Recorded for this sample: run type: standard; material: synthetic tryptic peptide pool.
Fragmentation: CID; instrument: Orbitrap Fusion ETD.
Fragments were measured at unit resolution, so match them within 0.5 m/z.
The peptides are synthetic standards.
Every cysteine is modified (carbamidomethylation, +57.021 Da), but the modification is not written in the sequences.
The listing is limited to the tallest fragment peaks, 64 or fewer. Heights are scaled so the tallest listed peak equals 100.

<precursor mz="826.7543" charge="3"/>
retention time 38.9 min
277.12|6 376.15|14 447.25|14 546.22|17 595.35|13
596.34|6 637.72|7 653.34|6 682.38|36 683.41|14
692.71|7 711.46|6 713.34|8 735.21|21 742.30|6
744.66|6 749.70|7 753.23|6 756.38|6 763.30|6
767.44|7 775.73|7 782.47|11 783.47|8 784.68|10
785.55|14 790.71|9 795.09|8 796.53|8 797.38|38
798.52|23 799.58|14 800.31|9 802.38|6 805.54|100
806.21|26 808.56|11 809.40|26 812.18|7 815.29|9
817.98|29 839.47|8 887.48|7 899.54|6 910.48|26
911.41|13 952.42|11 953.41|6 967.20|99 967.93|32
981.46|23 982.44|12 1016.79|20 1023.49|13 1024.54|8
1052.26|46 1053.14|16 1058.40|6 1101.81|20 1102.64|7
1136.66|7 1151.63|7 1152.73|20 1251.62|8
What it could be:
#1 M(+15.99)EVAVPVKQEAEGLALDSPWHR [99%]
Mods: oxidation on M1
Chemical formula: C109H172N30O34S
Calculated monoisotopic mass: 2477.2373 Da
Mass error: +1.5 ppm
Share of listed intensity explained: 47%
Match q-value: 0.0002
Neutral mass: 2477.241 Da
Peak identities: y4+ at 595.35 | y5+ at 682.38 | y6+ at 797.38 | y7+ at 910.48 | y8+ at 981.46 | y10+ at 1151.63 | y17++ at 967.20 | y18++ at 1016.79 | y19++ at 1052.26 | y20++ at 1101.81 | b2+ at 277.12 | b3+ at 376.15 | b4+ at 447.25 | b5+ at 546.22 | b7+ at 742.30 | b21++ at 1152.73 | y4+ M+1 at 596.34 | y5+ M+1 at 683.41 | y6+ M+1 at 798.52 | y7+ M+1 at 911.41 | y8+ M+1 at 982.44